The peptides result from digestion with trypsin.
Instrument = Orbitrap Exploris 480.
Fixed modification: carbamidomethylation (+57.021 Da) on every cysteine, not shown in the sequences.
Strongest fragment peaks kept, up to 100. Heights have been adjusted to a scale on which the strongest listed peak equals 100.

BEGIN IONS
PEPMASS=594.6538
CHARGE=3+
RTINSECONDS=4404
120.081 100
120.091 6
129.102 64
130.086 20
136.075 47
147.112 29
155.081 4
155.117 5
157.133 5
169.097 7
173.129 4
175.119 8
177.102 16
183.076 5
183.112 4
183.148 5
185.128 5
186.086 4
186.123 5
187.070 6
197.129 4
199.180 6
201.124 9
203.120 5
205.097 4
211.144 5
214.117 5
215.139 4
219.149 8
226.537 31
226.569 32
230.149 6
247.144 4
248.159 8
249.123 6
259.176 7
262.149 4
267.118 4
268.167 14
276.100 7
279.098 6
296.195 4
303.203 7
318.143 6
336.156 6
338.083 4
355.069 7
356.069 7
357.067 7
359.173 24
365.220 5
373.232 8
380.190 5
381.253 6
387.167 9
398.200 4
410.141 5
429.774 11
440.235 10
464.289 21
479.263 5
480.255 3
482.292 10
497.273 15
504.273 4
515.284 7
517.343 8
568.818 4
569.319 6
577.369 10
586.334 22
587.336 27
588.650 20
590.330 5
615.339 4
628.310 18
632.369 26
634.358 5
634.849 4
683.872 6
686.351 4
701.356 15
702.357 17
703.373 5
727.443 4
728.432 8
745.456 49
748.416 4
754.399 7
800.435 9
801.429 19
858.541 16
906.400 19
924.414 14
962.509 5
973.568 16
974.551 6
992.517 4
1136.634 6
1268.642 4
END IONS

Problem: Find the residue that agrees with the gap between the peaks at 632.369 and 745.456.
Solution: That is a gap of 113.087, so it matches leucine or isoleucine (L/I) (residue mass 113.084).

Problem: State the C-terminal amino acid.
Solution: K, lysine.

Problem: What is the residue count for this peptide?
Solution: Residues: 15.

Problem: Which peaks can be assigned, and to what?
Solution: 147.112 y1, 248.159 y2, 517.343 y4, 259.176 y4++, 632.369 y5, 745.456 y6, 373.232 y6++, 858.541 y7, 429.774 y7++, 973.568 y8, 1136.634 y9, 568.818 y9++, 683.872 y11++, 187.070 b2, 515.284 b5, 924.414 b8, 129.102 y1-H2O, 130.086 y1-NH3, 230.149 y2-H2O, 615.339 y5-NH3, 727.443 y6-H2O, 728.432 y6-NH3, 398.200 b4-H2O, 497.273 b5-H2O, 628.310 b6-H2O, 906.400 b8-H2O, 702.357 b12-H2O++, 588.650 parent-H2O+++, 410.141 MYD internal, 136.075 immonium Y

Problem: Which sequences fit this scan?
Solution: EGTKVMYDILDRITK - firm, 99%

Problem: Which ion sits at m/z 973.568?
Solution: It is y8 at m/z 973.568: the last 8 residues (DILDRITK), charge 1+.

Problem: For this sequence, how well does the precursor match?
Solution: Calculated m/z: 594.6537; error: +0.1 ppm.

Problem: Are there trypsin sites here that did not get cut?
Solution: Yes; the enzyme missed 2, after K4 and R12.